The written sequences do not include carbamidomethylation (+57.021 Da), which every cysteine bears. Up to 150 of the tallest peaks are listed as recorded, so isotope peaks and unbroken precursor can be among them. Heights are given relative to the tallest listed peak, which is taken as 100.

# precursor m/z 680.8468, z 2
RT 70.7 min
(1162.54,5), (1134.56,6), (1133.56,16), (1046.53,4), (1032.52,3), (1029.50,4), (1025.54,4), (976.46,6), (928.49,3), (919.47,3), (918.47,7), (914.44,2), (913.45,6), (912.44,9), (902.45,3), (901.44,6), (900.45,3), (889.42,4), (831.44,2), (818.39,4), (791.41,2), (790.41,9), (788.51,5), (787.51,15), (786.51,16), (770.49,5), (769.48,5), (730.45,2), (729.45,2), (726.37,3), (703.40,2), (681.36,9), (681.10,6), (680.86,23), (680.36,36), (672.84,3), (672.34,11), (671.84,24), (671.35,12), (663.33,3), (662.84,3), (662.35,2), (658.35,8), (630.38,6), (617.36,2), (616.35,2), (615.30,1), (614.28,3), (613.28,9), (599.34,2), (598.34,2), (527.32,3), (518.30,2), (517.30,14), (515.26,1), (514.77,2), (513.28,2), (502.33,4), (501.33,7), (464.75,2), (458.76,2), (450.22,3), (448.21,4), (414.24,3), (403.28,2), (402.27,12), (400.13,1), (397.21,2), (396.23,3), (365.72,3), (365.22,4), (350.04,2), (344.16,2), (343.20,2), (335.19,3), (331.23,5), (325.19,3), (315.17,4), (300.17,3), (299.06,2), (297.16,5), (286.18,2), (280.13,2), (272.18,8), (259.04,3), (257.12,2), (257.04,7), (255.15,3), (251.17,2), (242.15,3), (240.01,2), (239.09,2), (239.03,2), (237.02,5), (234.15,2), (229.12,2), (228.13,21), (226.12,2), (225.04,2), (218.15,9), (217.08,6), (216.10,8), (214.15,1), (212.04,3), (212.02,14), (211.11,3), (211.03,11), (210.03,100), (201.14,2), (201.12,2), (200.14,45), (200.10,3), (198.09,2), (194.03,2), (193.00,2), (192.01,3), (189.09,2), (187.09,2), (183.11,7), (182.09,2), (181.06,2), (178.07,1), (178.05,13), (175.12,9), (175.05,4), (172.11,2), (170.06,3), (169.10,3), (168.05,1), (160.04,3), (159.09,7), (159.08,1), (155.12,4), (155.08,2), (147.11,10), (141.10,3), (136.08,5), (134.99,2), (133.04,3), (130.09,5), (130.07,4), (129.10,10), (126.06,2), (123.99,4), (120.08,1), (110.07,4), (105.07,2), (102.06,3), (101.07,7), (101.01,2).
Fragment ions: 147.11 -> y1, 218.15 -> y2, 331.23 -> y3, 402.27 -> y4, 517.30 -> y5, 630.38 -> y6, 790.41 -> y7, 918.47 -> y8, 1046.53 -> y9, 1133.56 -> y10, 228.13 -> b2, 315.17 -> b3, 129.10 -> y1-H2O, 130.09 -> y1-NH3, 201.12 -> y2-NH3, 901.44 -> y8-NH3, 1029.50 -> y9-NH3, 515.26 -> y9-NH3++, 211.11 -> b2-NH3, 297.16 -> b3-H2O, 200.14 -> a2, 671.84 -> parent-H2O++, 344.16 -> int(SQQ), 101.07 -> immonium Q, 133.04 -> immonium C(cam), 201.14 -> a2 isotope, 403.28 -> y4 isotope, 518.30 -> y5 isotope, 672.34 -> parent-H2O++ isotope, 791.41 -> y7 isotope, 902.45 -> y8-NH3 isotope, 919.47 -> y8 isotope, 1134.56 -> y10 isotope
Putative IDs:
#1 NLSQQCLN(+0.98)ALAK (near certain)
Modified residues: deamidation on N8
Formula: C56H97N17O20S
Precursor mass error: -1.9 ppm
Backbone bonds with an ion: 10 of 11
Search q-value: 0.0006
Order taken from the database: N1-L2

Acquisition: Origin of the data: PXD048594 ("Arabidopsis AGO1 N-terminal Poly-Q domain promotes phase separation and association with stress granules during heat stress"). The biological material was derived from Arabidopsis thaliana. Experimental condition: material: seedlings, GFP immunoprecipitate. The enzyme used for digestion was trypsin. Run on Q Exactive Plus.